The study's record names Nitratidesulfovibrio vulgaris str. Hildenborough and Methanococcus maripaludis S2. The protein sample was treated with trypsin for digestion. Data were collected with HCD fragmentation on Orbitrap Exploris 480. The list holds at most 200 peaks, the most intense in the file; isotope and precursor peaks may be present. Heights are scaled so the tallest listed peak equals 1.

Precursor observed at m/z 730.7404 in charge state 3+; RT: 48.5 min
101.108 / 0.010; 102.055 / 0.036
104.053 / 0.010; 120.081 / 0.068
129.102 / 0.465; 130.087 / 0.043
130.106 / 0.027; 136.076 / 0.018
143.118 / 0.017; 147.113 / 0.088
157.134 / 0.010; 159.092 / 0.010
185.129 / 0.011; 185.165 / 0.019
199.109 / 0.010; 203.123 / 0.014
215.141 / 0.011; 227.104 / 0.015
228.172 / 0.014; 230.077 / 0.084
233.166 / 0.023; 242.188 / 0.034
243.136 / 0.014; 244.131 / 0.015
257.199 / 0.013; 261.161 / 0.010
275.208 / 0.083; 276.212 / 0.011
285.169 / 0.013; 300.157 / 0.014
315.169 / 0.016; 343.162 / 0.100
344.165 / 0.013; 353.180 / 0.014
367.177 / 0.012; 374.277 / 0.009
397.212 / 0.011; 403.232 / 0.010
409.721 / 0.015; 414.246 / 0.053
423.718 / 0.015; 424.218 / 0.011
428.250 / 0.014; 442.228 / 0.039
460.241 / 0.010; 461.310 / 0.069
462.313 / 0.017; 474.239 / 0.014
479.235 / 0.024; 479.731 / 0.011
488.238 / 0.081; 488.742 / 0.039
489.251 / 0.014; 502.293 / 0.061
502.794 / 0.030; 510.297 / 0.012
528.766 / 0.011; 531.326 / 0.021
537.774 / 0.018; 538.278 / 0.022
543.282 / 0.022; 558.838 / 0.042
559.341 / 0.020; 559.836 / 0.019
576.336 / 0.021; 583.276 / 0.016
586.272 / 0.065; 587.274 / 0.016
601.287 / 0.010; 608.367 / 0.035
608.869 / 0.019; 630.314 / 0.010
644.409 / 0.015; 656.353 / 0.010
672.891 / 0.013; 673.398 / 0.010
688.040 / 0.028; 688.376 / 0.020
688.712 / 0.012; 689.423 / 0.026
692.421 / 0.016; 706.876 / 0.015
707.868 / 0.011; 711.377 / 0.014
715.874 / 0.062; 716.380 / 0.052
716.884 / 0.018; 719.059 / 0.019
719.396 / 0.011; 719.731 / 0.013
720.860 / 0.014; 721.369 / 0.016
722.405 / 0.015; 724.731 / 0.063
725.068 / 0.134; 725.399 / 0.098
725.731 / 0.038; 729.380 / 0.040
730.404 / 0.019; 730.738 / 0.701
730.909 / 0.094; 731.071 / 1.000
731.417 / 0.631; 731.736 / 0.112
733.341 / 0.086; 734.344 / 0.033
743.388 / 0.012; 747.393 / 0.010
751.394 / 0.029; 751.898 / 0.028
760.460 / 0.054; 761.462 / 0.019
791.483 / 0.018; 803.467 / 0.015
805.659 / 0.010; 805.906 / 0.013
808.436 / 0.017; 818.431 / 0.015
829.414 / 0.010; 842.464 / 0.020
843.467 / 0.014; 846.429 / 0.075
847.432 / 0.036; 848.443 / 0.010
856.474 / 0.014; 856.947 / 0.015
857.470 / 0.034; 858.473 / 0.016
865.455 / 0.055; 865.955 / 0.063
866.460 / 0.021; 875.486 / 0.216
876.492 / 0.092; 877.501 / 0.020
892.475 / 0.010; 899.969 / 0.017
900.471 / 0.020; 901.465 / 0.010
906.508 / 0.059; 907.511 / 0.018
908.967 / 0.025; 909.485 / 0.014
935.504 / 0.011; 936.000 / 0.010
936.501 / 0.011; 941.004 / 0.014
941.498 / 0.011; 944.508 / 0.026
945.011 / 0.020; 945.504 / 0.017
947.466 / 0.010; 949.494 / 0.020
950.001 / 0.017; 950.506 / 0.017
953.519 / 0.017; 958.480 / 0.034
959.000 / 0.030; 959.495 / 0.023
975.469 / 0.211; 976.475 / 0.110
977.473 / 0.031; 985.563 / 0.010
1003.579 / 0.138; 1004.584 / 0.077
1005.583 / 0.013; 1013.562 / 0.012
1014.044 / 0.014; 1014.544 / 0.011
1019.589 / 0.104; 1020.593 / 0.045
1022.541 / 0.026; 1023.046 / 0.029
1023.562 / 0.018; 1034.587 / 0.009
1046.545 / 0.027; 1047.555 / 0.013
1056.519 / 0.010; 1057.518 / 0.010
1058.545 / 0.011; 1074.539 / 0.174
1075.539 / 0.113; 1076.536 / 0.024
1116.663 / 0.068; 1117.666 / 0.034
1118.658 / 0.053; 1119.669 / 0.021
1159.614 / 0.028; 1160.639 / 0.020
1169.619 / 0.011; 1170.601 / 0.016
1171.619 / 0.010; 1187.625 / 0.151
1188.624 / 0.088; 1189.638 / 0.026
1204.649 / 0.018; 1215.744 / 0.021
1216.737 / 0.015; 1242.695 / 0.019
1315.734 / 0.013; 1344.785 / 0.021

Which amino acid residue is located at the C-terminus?
Residue: lysine (K).

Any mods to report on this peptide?
No reportable modification.

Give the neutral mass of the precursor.
It is 2189.199 Da, since (m/z − 1.00728) × 3 gives that value.

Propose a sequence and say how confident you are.
QRWDFIEVLKDALDSVKK, probability 98%

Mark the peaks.
147.113 y(1); 275.208 y(2); 374.277 y(3); 461.310 y(4); 576.336 y(5); 689.423 y(6); 760.460 y(7); 875.486 y(8); 1003.579 y(9); 502.293 y(9)++; 1116.663 y(10); 558.838 y(10)++; 1215.744 y(11); 608.367 y(11)++; 1344.785 y(12); 672.891 y(12)++; 953.519 y(16)++; 285.169 b(2); 586.272 b(4); 733.341 b(5); 367.177 b(5)++; 846.429 b(6); 423.718 b(6)++; 975.469 b(7); 488.238 b(7)++; 1074.539 b(8); 537.774 b(8)++; 1187.625 b(9); 715.874 b(11)++; 751.394 b(12)++; 865.455 b(14)++; 908.967 b(15)++; 1022.541 b(17)++; 129.102 y(1)-H2O; 130.087 y(1)-NH3; 257.199 y(2)-H2O; 857.470 y(8)-H2O; 985.563 y(9)-H2O; 944.508 y(16)-H2O++; 479.235 b(7)-H2O++; 1056.519 b(8)-H2O; 528.766 b(8)-H2O++; 1169.619 b(9)-H2O; 1170.601 b(9)-NH3; 706.876 b(11)-H2O++; 856.947 b(14)-NH3++; 899.969 b(15)-H2O++; 949.494 b(16)-H2O++; 1014.044 b(17)-NH3++; 818.431 a(6); 1046.545 a(8); 724.731 precursor-H2O+++; 725.068 precursor-NH3+++; 730.738 precursor+++; 157.134 int. AL-CO; 185.129 int. AL; 215.141 int. IE-CO; 228.172 int. VK; 233.166 int. FI-CO; 242.188 int. LK; 243.136 int. IE; 244.131 int. KD; 261.161 int. FI; 300.157 int. DAL; 315.169 int. KDA; 428.250 int. LKDA; 101.108 imm(K); 102.055 imm(E); 120.081 imm(F); 159.092 imm(W); 130.106 y(1)-H2O M+1; 276.212 y(2) M+1; 424.218 b(6)++ M+1; 462.313 y(4) M+1; 488.742 b(7)++ M+1; 502.794 y(9)++ M+1; 538.278 b(8)++ M+1; 559.341 y(10)++ M+1; 587.274 b(4) M+1; 608.869 y(11)++ M+1; 673.398 y(12)++ M+1; 716.380 b(11)++ M+1; 716.884 b(11)++ M+2; 725.399 precursor-NH3+++ M+1; 725.731 precursor-NH3+++ M+2; 731.071 precursor+++ M+1; 734.344 b(5) M+1; 751.898 b(12)++ M+1; 761.462 y(7) M+1; 847.432 b(6) M+1; 858.473 y(8)-H2O M+1; 865.955 b(14)++ M+1; 866.460 b(14)++ M+2; 876.492 y(8) M+1; 877.501 y(8) M+2; 900.471 b(15)-H2O++ M+1; 945.011 y(16)-H2O++ M+1; 950.001 b(16)-H2O++ M+1; 950.506 b(16)-H2O++ M+2; 976.475 b(7) M+1; 977.473 b(7) M+2; 1004.584 y(9) M+1; 1005.583 y(9) M+2; 1014.544 b(17)-NH3++ M+1; 1023.046 b(17)++ M+1; 1047.555 a(8) M+1; 1057.518 b(8)-H2O M+1; 1075.539 b(8) M+1; 1076.536 b(8) M+2; 1117.666 y(10) M+1; 1188.624 b(9) M+1; 1216.737 y(11) M+1

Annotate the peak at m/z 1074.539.
The peak at m/z 1074.539 belongs to b(8), i.e. the first 8 residues (QRWDFIEV), charge 1+.

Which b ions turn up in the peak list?
b2, b4, b5, b6, b7, b8, b9, b11, b12, b14, b15 and b17.

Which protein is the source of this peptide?
CBS domain-containing protein (MMP1016, Q6LYH5, Methanococcus maripaludis), residues 361 to 378.

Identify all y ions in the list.
y1, y2, y3, y4, y5, y6, y7, y8, y9, y10, y11, y12 and y16.